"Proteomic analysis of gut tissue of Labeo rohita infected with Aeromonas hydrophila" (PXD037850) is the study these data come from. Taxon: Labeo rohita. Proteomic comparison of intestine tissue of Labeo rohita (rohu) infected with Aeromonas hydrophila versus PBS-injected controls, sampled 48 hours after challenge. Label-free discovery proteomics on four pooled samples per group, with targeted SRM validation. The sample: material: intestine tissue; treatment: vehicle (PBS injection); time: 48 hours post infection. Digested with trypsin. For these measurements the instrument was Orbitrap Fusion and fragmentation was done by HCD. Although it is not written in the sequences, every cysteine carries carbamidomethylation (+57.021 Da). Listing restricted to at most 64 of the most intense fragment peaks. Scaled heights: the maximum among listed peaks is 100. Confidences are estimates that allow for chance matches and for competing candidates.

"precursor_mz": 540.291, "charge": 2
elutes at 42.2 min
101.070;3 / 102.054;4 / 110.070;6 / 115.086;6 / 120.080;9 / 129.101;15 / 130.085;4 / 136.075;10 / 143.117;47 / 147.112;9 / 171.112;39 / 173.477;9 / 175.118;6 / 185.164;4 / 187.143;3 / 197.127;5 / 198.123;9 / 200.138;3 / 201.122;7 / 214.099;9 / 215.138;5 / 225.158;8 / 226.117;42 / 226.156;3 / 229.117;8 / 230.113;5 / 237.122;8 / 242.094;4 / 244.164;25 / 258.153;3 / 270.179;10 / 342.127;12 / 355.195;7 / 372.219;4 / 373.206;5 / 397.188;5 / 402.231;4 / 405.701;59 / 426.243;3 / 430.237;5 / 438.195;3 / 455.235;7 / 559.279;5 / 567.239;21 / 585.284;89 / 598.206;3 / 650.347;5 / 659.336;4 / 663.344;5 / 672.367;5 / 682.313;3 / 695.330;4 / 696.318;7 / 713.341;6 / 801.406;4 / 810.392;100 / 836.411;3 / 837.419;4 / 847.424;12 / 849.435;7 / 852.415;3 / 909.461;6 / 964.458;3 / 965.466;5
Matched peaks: 147.112 -> y1 | 244.164 -> y2 | 373.206 -> y3 | 585.284 -> y5 | 713.341 -> y6 | 810.392 -> y7 | 405.701 -> y7²⁺ | 909.461 -> y8 | 455.235 -> y8²⁺ | 171.112 -> b2 | 270.179 -> b3 | 836.411 -> b8 | 129.101 -> y1-H2O | 130.085 -> y1-NH3 | 355.195 -> y3-H2O | 695.330 -> y6-H2O | 696.318 -> y6-NH3 | 397.188 -> y7-NH3²⁺ | 143.117 -> a2 | 197.127 -> int(VP) | 198.123 -> int(PQ-CO) | 226.117 -> int(PQ) | 342.127 -> int(PDE) | 438.195 -> int(PQPD) | 567.239 -> int(PQPDE) | 101.070 -> Imm-Q | 102.054 -> Imm-E
Interpretation: GIVPQPDEPK
Chance of being right: 99%
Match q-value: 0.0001; Observed mass: 1078.567 Da; Stretches of unproven order: G1-I2, P6-D7